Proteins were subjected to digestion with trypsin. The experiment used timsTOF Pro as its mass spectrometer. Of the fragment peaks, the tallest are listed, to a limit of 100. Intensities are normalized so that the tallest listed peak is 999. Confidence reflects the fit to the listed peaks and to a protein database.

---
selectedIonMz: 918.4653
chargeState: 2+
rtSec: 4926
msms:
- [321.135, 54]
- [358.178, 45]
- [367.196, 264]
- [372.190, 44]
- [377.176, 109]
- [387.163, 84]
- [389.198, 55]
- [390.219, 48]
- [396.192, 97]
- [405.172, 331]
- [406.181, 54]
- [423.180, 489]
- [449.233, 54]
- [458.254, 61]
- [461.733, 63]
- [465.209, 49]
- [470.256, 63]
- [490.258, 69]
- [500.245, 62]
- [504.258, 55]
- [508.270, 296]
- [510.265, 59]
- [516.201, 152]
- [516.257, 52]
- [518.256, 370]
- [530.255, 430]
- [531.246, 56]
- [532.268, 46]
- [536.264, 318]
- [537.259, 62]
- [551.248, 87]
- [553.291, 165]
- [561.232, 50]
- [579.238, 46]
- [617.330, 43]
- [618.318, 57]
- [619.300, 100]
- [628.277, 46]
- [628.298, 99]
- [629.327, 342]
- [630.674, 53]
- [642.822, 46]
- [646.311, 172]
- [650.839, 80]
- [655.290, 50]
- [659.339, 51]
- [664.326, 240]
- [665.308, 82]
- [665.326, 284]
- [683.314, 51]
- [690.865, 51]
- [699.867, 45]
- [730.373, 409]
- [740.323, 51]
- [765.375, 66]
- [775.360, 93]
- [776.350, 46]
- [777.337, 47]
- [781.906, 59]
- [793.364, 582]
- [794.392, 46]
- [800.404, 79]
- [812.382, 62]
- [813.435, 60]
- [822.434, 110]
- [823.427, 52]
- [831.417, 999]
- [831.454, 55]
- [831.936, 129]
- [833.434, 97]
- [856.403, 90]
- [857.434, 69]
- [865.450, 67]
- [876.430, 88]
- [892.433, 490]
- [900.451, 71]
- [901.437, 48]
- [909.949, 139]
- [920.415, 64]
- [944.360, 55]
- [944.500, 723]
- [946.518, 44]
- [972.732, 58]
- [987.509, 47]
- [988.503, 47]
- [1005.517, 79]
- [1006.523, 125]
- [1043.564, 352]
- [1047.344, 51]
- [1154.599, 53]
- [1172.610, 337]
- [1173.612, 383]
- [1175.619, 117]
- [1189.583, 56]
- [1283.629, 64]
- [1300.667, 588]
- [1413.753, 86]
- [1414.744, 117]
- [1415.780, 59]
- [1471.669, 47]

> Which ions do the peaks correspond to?
367.196 -> y3 +GYK, 530.255 -> y4 +Y, 629.327 -> y5 +V, 730.373 -> y6 +T, 831.417 -> y7 +T, 944.500 -> y8 +I, 1043.564 -> y9 +V, 1172.610 -> y10 +E, 1300.667 -> y11 +Q, 650.839 -> y11++, 1413.753 -> y12 +L, 423.180 -> b4, 536.264 -> b5 +L, 664.326 -> b6 +Q, 793.364 -> b7 +E, 892.433 -> b8 +V, 1005.517 -> b9 +I, 1154.599 -> y10-H2O, 1283.629 -> y11-NH3, 822.434 -> y14-H2O++, 405.172 -> b4-H2O, 518.256 -> b5-H2O, 646.311 -> b6-H2O, 775.360 -> b7-H2O, 776.350 -> b7-NH3, 987.509 -> b9-H2O, 988.503 -> b9-NH3, 1189.583 -> b11-H2O, 508.270 -> a5, 765.375 -> a7, 909.949 -> precursor-NH3++, 449.233 -> internal STFL, 470.256 -> internal LQEV, 490.258 -> internal TFLQ, 1173.612 -> y10 isotope

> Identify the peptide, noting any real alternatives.
1) SSTFLQEVITTVYGYK (0.99)

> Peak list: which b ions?
b4, b5, b6, b7, b8 and b9.

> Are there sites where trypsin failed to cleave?
There are none.

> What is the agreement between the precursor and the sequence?
By calculation the m/z is 918.4749, which means an error of -10.5 ppm.

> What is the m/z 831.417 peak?
Peak m/z 831.417 -> y7: the last 7 residues (TTVYGYK), charge 1+.